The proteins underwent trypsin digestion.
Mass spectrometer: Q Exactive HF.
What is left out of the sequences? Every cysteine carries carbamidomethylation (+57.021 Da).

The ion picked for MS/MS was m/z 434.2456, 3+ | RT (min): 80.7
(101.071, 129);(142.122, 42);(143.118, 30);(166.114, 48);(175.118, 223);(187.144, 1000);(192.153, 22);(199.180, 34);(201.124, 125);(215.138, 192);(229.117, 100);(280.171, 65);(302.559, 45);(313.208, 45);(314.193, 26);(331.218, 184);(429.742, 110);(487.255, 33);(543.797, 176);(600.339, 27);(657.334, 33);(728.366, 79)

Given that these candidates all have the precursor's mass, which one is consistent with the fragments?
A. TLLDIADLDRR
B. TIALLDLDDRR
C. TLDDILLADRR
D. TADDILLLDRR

Best fit: A
Count of matched b and y ions: 9 for A, 6 for B, 6 for C and 5 for D.

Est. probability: 99%
Fragment assignments: 175.12 y1; 331.22 y2; 166.11 y2^2; 280.17 y4^2; 429.74 y7^2; 487.26 y8^2; 543.80 y9^2; 600.34 y10^2; 215.14 b2; 313.21 y2-H2O; 314.19 y2-NH3; 657.33 y5-NH3; 728.37 y6-NH3; 187.14 a2; 201.12 internal LD-CO; 229.12 internal LD